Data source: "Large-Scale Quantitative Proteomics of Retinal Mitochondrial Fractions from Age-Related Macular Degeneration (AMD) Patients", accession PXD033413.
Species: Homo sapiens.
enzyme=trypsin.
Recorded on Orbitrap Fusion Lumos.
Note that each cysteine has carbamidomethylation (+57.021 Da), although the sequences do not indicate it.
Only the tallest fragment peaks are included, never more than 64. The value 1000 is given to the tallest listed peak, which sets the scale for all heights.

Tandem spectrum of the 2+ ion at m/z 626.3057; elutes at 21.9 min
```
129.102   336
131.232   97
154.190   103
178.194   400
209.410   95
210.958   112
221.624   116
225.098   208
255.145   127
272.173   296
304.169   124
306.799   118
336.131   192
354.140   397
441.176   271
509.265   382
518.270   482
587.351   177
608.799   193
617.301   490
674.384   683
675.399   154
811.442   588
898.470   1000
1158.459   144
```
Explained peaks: 272.173 is y2 +PR; 587.351 is y5 +TTL; 674.384 is y6 +S; 811.442 is y7 +H; 898.470 is y8 +S; 518.270 is y9²⁺ +H; 354.140 is b3 +SEH; 441.176 is b4 +S; 255.145 is y2-NH3; 509.265 is y9-H2O²⁺; 336.131 is b3-H2O; 617.301 is prec-H2O²⁺; 225.098 is HS internal
Candidate peptides:
  SEHSHSTTLPR, probability 0.99
Monoisotopic mass: 1250.6004 Da
Precursor mass error: -2.8 ppm
Matched intensity: 73%
Bonds covered: 6 of 10
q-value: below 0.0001
Protein match: Integrin beta-4 (ITGB4, P16144)
Organism: Homo sapiens